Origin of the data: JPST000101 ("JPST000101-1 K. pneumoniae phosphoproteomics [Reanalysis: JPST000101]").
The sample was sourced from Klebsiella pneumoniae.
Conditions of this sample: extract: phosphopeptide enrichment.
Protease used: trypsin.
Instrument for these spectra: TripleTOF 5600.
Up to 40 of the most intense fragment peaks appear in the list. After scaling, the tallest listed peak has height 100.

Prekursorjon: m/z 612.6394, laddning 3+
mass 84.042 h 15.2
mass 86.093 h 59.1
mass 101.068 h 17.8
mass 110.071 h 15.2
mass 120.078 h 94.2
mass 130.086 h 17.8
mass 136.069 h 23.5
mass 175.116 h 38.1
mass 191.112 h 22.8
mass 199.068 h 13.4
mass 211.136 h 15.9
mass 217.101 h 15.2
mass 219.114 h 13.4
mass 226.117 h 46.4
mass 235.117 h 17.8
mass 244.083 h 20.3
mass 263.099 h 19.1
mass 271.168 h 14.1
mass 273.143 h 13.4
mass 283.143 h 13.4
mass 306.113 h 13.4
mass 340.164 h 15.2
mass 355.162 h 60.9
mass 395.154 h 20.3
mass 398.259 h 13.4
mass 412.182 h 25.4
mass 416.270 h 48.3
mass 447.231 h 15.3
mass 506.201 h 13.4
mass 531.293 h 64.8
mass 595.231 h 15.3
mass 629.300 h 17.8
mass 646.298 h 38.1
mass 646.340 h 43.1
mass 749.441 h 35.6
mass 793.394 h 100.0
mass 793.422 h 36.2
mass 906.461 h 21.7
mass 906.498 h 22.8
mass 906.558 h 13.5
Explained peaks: [(120.08, "imm F"), (175.12, "y1"), (219.11, "b2"), (283.14, "int. ANP"), (340.16, "int. NPQ"), (355.16, "int. PQE"), (412.18, "int. PQEG"), (531.29, "y4"), (629.30, "y5-NH3"), (793.39, "y6"), (906.46, "y7")]
Top candidate: FANPQEGSVIFDDQIR
Assignment confidence: good
Not ruled out: -
PTMs: none | Elemental formula: C81H122N22O27 | Explained intensity: 41% | Cleavages seen: 5 of 15 | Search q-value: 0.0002 | Residues the ladder does not order: F1-A2, N3-V9, F11-D12, D13-I15